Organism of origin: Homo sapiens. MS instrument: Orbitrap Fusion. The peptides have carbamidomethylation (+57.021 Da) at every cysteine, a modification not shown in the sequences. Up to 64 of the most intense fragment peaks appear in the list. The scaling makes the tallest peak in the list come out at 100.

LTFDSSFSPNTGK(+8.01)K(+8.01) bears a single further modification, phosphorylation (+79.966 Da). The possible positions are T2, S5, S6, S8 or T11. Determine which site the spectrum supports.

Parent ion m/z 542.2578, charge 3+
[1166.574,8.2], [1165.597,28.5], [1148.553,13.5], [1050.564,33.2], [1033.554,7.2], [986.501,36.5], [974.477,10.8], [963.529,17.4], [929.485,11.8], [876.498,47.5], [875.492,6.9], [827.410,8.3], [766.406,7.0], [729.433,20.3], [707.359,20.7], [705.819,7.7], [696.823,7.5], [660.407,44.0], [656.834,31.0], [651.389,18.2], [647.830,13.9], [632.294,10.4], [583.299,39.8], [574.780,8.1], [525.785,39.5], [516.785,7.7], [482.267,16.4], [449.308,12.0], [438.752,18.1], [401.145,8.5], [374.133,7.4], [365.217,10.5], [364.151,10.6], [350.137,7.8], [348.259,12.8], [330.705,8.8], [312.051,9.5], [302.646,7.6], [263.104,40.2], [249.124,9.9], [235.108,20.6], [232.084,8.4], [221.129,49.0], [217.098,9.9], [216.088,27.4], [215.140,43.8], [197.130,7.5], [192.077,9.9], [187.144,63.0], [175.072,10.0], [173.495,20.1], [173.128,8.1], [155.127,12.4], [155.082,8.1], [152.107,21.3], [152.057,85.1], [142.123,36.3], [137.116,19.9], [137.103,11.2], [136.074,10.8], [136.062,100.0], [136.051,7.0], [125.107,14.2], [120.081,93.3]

Looking at y7 at 827.410 and y8 at 974.477, the match is with S8, not with S6. Judged by y7 at 827.410 and y8 at 974.477, the fit is to S8 and not to S5. It is S8, and not T11, that fits y6^2+ at 330.705, y4 at 449.308 and y6 at 660.407. With the modification at S8, the peptide reads LTFDSSFS(+79.97)PNTGK(+8.01)K(+8.01).

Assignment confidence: near certain
Peaks accounted for:
120.081  F immonium
137.116  y1-18
155.127  y1
175.072  internal-SS
187.144  a2
197.130  b2-18
215.140  b2
217.098  internal-SF-18
221.129  internal-TF-28
235.108  internal-SF
249.124  internal-TF
263.104  internal-FD
330.705  y6^2+
348.259  y3
350.137  internal-FDS
364.151  internal-TFD
365.217  y7-98^2+
438.752  y8-98^2+
449.308  y4
482.267  y9-98^2+
525.785  y10-98^2+
574.780  y10^2+
583.299  y11-98^2+
632.294  y11^2+
656.834  y12-98^2+
660.407  y6
696.823  y12-18^2+
705.819  y12^2+
707.359  y13-98^2+
729.433  y7-98
827.410  y7
876.498  y8-98
963.529  y9-98
974.477  y8
1050.564  y10-98
1148.553  y10
1165.597  y11-98